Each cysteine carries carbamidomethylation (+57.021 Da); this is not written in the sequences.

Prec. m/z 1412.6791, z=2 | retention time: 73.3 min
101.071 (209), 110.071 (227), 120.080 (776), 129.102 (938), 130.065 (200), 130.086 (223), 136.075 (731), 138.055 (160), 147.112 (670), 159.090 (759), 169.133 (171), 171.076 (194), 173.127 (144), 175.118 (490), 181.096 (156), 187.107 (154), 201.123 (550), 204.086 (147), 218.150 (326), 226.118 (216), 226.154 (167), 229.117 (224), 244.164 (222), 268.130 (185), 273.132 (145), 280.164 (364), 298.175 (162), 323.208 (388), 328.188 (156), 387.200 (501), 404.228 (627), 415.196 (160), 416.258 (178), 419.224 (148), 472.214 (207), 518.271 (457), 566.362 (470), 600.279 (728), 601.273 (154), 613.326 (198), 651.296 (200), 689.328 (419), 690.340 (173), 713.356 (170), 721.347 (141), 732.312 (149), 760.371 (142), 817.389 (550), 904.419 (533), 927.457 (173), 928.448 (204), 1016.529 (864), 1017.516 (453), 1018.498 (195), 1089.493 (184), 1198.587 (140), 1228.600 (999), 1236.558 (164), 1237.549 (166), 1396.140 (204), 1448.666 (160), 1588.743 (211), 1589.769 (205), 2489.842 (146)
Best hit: (+26)-SGPFGQIFRPDNFVFGQSGAGNNWAK, probability 0.45; or (+26)-SGPFGQLFRPDNFVFGQSGAGNNWAK, probability 0.45
These differ only by I and L, which have the same mass.
Ion assignments (first sequence): imm. Q at 101.071, imm. F at 120.080, y1-18 at 129.102, y1-17 at 130.086, y1 at 147.112, imm. W at 159.090, b2 at 171.076, y2-17 at 201.123, y2 at 218.150, b3 at 268.130, y3-17 at 387.200, y3 at 404.228, b4 at 415.196, b5 at 472.214, y4 at 518.271, b6 at 600.279, y6 at 689.328, b7 at 713.356, y7 at 760.371, y8 at 817.389, y9 at 904.419, b9 at 1016.529, y11 at 1089.493, b11 at 1228.600, y12 at 1236.558

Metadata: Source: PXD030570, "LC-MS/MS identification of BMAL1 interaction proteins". Organism of origin: Homo sapiens. Enzyme used for proteolysis: trypsin. Precursors were fragmented using HCD; instrument: Q Exactive.